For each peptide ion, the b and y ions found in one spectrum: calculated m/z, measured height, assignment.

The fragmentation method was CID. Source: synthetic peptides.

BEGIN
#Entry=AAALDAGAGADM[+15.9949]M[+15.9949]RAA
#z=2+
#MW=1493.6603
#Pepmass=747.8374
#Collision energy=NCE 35
        m/z  Intensität   Zuordnung
    317.193           5          y3
    327.203          28          b4
    442.230          37          b5
    463.197          10        y9++
    491.708           5       y10++
    513.267          39          b6
    527.226          27       y11++
    570.288          95          b7
    611.264          91          y5
    641.282         299       y13++
    641.325         299          b8
    667.795         335       b14++
    676.800         372       y14++
    698.347         110          b9
    703.314         999       b15++
    712.319         135       y15++
    726.291         118          y6
    797.328          32          y7
    854.349          89          y8
    884.411          10         b11
    925.387         120          y9
    982.408          70         y10
   1031.446           7         b12
   1053.445          40         y11
   1168.472          61         y12
   1178.482          14         b13
   1281.556           6         y13
   1334.583          10         b14
END

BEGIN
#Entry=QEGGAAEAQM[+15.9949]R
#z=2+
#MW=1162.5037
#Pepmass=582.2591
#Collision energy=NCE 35
        m/z  Intensität   Zuordnung
    175.119          79          y1
    258.108         132          b2
    315.130          81          b3
    322.154         181          y2
    396.687          34        y7++
    425.198          50        y8++
    443.188         117          b5
    450.213         310          y3
    453.709         130        y9++
    514.226          48          b6
    518.230          65       y10++
    521.250         999          y4
    643.268          98          b7
    650.293         769          y5
    714.305          91          b8
    721.330         641          y6
    792.367         168          y7
    842.364          28          b9
    849.388          90          y8
    906.410         343          y9
    989.399          34         b10
END

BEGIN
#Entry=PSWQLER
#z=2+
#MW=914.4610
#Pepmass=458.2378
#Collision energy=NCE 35
        m/z  Intensität   Zuordnung
    175.119         104          y1
    185.092         206          b2
    304.162         128          y2
    366.195          86        y5++
    371.171          53          b3
    409.711         288        y6++
    417.246         300          y3
    499.230          94          b4
    545.304         389          y4
    612.314          52          b5
    731.383         999          y5
    741.357          75          b6
    818.416         604          y6
END

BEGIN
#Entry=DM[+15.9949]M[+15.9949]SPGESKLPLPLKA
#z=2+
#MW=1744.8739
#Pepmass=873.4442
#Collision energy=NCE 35
        m/z  Intensität   Zuordnung
    263.070          22          b2
    331.234          10          y3
    410.105          53          b3
    428.287         425          y4
    440.305           4        y8++
    497.137          77          b4
    498.194          13        b9++
    541.371          30          y5
    548.342           4       y10++
    594.190          23          b5
    603.263           9       b11++
    625.379          80       y12++
    638.424         418          y6
    651.211          25          b6
    659.805          29       b12++
    668.895          36       y13++
    708.331          35       b13++
    742.413         170       y14++
    751.508         163          y7
    764.873          83       b14++
    780.254         104          b7
    815.931         999       y15++
    828.920         212       b15++
    867.286           1          b8
    879.603          31          y8
    966.635         216          y9
    995.381          43          b9
   1095.677          29         y10
   1108.465         278         b10
   1152.699          41         y11
   1205.518          23         b11
   1249.751         406         y12
   1318.602         440         b12
   1336.783          98         y13
   1415.655           7         b13
   1483.819          10         y14
   1528.739          59         b14
END

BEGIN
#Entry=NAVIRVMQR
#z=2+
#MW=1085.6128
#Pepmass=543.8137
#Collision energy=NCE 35
        m/z  Intensität   Zuordnung
    175.119         329          y1
    186.087         201          b2
    267.147          94        y4++
    277.674           3        b5++
    285.156         555          b3
    303.178         129          y2
    327.208          10        b6++
    345.197          46        y5++
    392.729           6        b7++
    398.240          48          b4
    401.739          67        y6++
    434.218         277          y3
    451.274         142        y7++
    456.758          40        b8++
    486.792         162        y8++
    533.286         488          y4
    554.341         171          b5
    653.409         116          b6
    689.388          44          y5
    784.450         291          b7
    802.472          94          y6
    901.540          18          y7
    912.508         999          b8
    972.577           1          y8
END

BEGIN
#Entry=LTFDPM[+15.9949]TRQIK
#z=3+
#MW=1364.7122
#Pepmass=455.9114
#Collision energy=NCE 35
        m/z  Intensität   Zuordnung
    147.113           5          y1
    215.139          83          b2
    260.197           4          y2
    323.206           2        y5++
    362.207           1          b3
    388.255           2          y3
    445.250         147        y7++
    477.234          25          b4
    502.763          49        y8++
    544.357          20          y4
    553.769           3        b9++
    576.298         999        y9++
    610.311           6       b10++
    626.821         216       y10++
    645.404           5          y5
    721.323           1          b6
    792.440           1          y6
    822.370           1          b7
    889.492           1          y7
   1106.530           1          b9
END

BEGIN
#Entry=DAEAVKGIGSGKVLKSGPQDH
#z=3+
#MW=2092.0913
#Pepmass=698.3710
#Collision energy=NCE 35
        m/z  Intensität   Zuordnung
    187.071           1          b2
    200.085           1        y3++
    248.611           1        y4++
    271.104          38          y2
    277.122           1        y5++
    307.661           1        b6++
    316.114         102          b3
    320.638           1        y6++
    336.172           1        b7++
    387.151         261          b4
    392.714           2        b8++
    399.162          14          y3
    421.224           1        b9++
    441.227          58        y8++
    464.740           8       b10++
    486.219         169          b5
    490.762          53        y9++
    496.215          82          y4
    553.237         132          y5
    554.809          47       y10++
    557.299          11       b12++
    606.833          88       b13++
    614.314          51          b6
    626.836          36       y12++
    640.269         377          y6
    655.347         100       y13++
    663.375          98       b14++
    671.336          58          b7
    711.889          27       y14++
    727.422         503       b15++
    740.399         663       y15++
    768.363         212          y7
    770.938          89       b16++
    784.420         111          b8
    799.449         126       b17++
    804.447         629       y16++
    841.441          59          b9
    847.975           8       b18++
    881.448         338          y8
    889.500         210       y18++
    912.005         215       b19++
    928.473          34         b10
    954.021          44       y19++
    969.518         999       b20++
    980.516         139          y9
    985.495          26         b11
    989.539           2       y20++
   1108.611           5         y10
   1113.590          73         b12
   1165.632           6         y11
   1212.658          28         b13
   1252.664           3         y12
   1309.686           9         y13
   1325.742          69         b14
   1422.770           1         y14
   1453.837          20         b15
   1479.791           1         y15
   1540.869           1         b16
   1597.891           1         b17
END

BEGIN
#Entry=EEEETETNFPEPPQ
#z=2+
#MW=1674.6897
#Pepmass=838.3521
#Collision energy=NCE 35
        m/z  Intensität   Zuordnung
    244.129          32          y2
    259.092          18          b2
    341.182         750          y3
    388.135          26          b3
    470.225          11          y4
    517.178          69          b4
    567.277         661          y5
    618.225          56          b5
    714.346         945          y6
    747.268         624          b6
    828.389          88          y7
    848.316          43          b7
    929.436         999          y8
    962.359         564          b8
   1058.479          86          y9
   1109.427         602          b9
   1159.527         126         y10
   1206.480          15         b10
   1288.569          26         y11
   1335.522         520         b11
   1417.612           1         y12
   1432.575          22         b12
   1529.628           3         b13
END

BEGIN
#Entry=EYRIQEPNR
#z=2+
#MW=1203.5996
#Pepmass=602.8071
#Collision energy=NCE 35
        m/z  Intensität   Zuordnung
    175.119          18          y1
    258.132           3        y4++
    289.162           5          y2
    293.113           1          b2
    322.162           1        y5++
    386.215         297          y3
    410.203           1        b6++
    449.214          31          b3
    456.754          18        y7++
    458.730           2        b7++
    515.257          44          y4
    538.286         999        y8++
    562.298          21          b4
    643.316          45          y5
    690.357          70          b5
    756.400          80          y6
    819.400         292          b6
    912.501           1          y7
    916.452           3          b7
   1030.495          58          b8
   1075.564           1          y8
END

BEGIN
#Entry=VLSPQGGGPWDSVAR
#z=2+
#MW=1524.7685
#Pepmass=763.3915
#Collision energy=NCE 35
        m/z  Intensität   Zuordnung
    246.156           7          y2
    300.192          11          b3
    345.224           5          y3
    397.245           2          b4
    415.711           2        y7++
    432.257          44          y4
    444.222           1        y8++
    472.733           1        y9++
    525.303          11          b5
    547.283          25          y5
    565.273          18       y11++
    582.325          13          b6
    613.799         999       y12++
    639.346          26          b7
    657.315         643       y13++
    696.367          14          b8
    713.857          32       y14++
    733.363           3          y6
    793.420           1          b9
    830.416          38          y7
    887.437          50          y8
    944.458          45          y9
    979.500          10         b10
   1001.480         113         y10
   1094.526          24         b11
   1129.538          16         y11
   1181.559           3         b12
   1226.591          56         y12
   1280.627           9         b13
   1313.623          29         y13
   1351.664          13         b14
   1426.707           1         y14
END